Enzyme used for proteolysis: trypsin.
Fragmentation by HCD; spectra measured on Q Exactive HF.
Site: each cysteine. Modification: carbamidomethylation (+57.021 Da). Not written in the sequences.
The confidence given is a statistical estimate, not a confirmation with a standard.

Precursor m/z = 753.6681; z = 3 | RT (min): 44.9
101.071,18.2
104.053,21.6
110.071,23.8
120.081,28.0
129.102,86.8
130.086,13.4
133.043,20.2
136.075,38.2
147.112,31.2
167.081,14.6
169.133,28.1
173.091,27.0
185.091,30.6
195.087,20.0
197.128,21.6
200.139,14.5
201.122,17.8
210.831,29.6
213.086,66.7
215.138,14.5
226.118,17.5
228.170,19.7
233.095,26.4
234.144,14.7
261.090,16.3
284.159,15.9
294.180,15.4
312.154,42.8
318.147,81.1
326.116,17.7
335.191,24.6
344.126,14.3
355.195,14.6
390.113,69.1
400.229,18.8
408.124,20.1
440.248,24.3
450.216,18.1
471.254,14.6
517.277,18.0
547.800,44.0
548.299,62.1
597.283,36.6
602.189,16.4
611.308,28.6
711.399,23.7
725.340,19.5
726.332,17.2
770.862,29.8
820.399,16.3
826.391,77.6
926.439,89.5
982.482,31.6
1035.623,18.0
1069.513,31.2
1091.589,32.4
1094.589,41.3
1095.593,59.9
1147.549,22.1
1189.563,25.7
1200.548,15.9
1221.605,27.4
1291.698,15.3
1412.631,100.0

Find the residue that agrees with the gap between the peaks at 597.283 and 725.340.
The gap equals 128.057 and corresponds to glutamine (Q), which has a residue mass of 128.059.

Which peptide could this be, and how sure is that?
EMM(+15.99)PDVKPDMSGVTQFDSTK (0.98)

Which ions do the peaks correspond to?
147.112: y1+ | 335.191: y3+ | 450.216: y4+ | 597.283: y5+ | 725.340: y6+ | 826.391: y7+ | 982.482: y9+ | 1069.513: y10+ | 1200.548: y11+ | 1412.631: y13+ | 770.862: y14++ | 820.399: y15++ | 926.439: y17++ | 261.090: b2+ | 408.124: b3+ | 129.102: y1-H2O+ | 130.086: y1-NH3+ | 344.126: b3-CH4SO+ | 390.113: b3-H2O+ | 602.189: b5-H2O+ | 233.095: a2+ | 312.154: PDV internal | 440.248: PDVK internal | 101.071: Q immonium | 104.053: M immonium | 120.081: F immonium